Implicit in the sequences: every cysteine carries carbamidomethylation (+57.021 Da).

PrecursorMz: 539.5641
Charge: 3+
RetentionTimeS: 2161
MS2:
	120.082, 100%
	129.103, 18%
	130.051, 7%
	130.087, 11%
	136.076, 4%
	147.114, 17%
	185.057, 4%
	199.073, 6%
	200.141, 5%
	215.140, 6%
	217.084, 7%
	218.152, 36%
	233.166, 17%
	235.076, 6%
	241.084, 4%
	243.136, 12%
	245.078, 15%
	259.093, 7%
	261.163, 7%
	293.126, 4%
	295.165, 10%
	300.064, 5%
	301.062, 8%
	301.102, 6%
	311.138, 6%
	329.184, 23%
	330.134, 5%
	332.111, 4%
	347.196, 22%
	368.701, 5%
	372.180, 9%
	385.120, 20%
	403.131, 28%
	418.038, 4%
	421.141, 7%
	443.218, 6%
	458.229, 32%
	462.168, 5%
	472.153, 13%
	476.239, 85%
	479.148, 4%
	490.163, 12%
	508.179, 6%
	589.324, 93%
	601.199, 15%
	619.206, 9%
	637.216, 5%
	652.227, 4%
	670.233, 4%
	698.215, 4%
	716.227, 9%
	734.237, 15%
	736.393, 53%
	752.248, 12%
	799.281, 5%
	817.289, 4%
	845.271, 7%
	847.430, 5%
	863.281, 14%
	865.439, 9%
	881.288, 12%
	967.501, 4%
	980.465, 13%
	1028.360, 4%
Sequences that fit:
1. EGSM[Oxidation]SEDEFIEEAK (98%)
Modified residues: oxidation on M4; Molecular formula: C66H101N15O30S; Explained intensity: 85%; Cleavages seen: 10 of 13; From protein: Tyrosine-protein kinase BTK (BTK, Q06187); Position in protein: 434-447; Species: Homo sapiens; Residues whose order the peaks leave open: E1-M4
Ion assignments:
120.082	imm(F)
129.103	y1-H2O
130.087	y1-NH3
147.114	y1
199.073	internal SE-H2O
200.141	y2-H2O
215.140	internal IE-CO
217.084	internal SE
218.152	y2
233.166	internal FI-CO
235.076	internal SM[Oxidation]
241.084	internal EE-H2O
243.136	internal IE
245.078	internal ED
259.093	internal EE
261.163	internal FI
295.165	y5 2+
329.184	y3-H2O
330.134	internal EEA
332.111	internal SED
347.196	y3
368.701	y6 2+
372.180	internal IEE
403.131	b4-H2O
421.141	b4
443.218	internal IEEA
458.229	y4-H2O
476.239	y4
479.148	internal M[Oxidation]SED
490.163	b5-H2O
508.179	b5
589.324	y5
619.206	b6-H2O
637.216	b6
734.237	b7-H2O
736.393	y6
752.248	b7
817.289	b8-CH4SO
847.430	y7-H2O
863.281	b8-H2O
865.439	y7
881.288	b8
980.465	y8
1028.360	b9

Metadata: The sample material stems from Homo sapiens. The protease used was trypsin. The data were collected using HCD fragmentation.